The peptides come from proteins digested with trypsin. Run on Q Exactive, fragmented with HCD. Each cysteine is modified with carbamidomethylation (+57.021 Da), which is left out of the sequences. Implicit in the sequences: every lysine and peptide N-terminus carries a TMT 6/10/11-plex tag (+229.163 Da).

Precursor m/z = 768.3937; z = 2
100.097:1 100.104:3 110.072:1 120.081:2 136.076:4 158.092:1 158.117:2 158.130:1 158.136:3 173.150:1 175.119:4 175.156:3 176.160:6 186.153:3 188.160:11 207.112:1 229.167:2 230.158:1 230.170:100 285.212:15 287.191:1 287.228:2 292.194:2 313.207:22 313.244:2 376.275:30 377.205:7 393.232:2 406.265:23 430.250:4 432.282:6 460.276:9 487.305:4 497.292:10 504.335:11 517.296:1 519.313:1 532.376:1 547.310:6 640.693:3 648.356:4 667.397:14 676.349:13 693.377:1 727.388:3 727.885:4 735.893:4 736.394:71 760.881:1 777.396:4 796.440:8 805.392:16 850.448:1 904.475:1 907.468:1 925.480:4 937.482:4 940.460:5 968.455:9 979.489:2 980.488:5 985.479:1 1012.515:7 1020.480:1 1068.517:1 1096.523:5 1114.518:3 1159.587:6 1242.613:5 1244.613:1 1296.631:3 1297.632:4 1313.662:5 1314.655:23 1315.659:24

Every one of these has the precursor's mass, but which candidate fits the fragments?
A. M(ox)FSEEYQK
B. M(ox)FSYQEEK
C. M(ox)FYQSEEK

A.

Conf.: very strong
Fragment ions: 120.08 -> F immonium; 136.08 -> Y immonium; 230.17 -> whole tag; 376.28 -> y1; 377.21 -> b1; 460.28 -> b2-CH4SO; 487.31 -> y2-NH3; 504.34 -> y2; 547.31 -> b3-CH4SO; 667.40 -> y3; 676.35 -> b4-CH4SO; 736.39 -> p-CH4SO²⁺; 796.44 -> y4; 805.39 -> b5-CH4SO; 907.47 -> y5-H2O; 925.48 -> y5; 968.46 -> b6-CH4SO; 1012.52 -> y6; 1159.59 -> y7